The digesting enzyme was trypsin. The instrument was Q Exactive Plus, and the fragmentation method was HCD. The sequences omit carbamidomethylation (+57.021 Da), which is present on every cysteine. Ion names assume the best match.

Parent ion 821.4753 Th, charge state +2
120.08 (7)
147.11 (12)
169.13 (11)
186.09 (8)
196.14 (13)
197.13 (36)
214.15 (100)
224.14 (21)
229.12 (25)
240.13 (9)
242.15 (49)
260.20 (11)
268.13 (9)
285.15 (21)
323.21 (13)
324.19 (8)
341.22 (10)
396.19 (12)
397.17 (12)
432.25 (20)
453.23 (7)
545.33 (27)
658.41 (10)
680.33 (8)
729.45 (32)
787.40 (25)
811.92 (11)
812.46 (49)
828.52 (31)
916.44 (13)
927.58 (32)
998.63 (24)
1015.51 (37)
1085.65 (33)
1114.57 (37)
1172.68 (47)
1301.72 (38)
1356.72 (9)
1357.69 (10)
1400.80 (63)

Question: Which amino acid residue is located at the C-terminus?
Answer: Lysine (K)

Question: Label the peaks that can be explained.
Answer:
147.11  y1
260.20  y2
432.25  y4
545.33  y5
658.41  y6
729.45  y7
828.52  y8
927.58  y9
998.63  y10
1085.65  y11
1172.68  y12
1301.72  y13
1400.80  y14
242.15  b2
341.22  b3
224.14  b2-H2O
323.21  b3-H2O
324.19  b3-NH3
453.23  b4-NH3
214.15  a2
812.46  prec-H2O++
229.12  internal-VE

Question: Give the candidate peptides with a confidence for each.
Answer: QIVESSAVVAILGDLK (secure)
Probably co-isolated: QGVEIVVESTGFFTK/2 at m/z 820.93, with b2 186.09, b3 285.15, y7 787.40, y8 916.44, y9 1015.51, y10 1114.57